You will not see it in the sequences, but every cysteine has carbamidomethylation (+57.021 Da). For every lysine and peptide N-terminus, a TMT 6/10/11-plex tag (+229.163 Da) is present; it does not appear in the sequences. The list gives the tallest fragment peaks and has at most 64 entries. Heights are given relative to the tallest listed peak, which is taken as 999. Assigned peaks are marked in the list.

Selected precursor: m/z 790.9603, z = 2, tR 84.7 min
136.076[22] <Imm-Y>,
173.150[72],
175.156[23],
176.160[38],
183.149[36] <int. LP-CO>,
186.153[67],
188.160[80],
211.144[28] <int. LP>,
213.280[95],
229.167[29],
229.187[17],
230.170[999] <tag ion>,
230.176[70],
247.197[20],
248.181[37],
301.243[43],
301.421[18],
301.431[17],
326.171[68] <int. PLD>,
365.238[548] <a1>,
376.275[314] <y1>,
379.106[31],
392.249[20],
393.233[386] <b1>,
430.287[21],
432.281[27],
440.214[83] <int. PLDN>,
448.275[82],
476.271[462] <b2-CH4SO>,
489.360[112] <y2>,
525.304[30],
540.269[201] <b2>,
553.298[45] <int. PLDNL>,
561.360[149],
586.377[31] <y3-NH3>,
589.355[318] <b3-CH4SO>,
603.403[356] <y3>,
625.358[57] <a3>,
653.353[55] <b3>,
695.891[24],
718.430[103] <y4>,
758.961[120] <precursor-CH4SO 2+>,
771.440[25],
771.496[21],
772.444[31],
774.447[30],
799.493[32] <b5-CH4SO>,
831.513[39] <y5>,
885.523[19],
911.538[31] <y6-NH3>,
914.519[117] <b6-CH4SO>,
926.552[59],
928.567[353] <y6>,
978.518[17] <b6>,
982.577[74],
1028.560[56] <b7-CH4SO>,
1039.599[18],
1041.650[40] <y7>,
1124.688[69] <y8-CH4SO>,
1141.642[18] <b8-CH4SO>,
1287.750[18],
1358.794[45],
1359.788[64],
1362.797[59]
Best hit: YM(+15.99)LPLDNLK
Est. probability: 0.99
Also possible: -
PTMs: oxidation on M2 | Elemental formula: C67[13C]8H123N13[15N]2O19S | Cleavages seen: 8 of 8 | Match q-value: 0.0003 | Measured neutral mass: 1579.906 Da

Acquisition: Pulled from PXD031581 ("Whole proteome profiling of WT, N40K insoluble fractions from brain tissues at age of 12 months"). The specimen is from Mus musculus. The sample: run type: fraction series; material: hippocampus; time: 12 months of age; extract: RIPA-insoluble fraction (8 M urea, 2% SDS); tmt mix: wild type and N40K transgenic; fraction: 29. Proteins were digested with trypsin. Instrument: Q Exactive HF; fragmentation: HCD.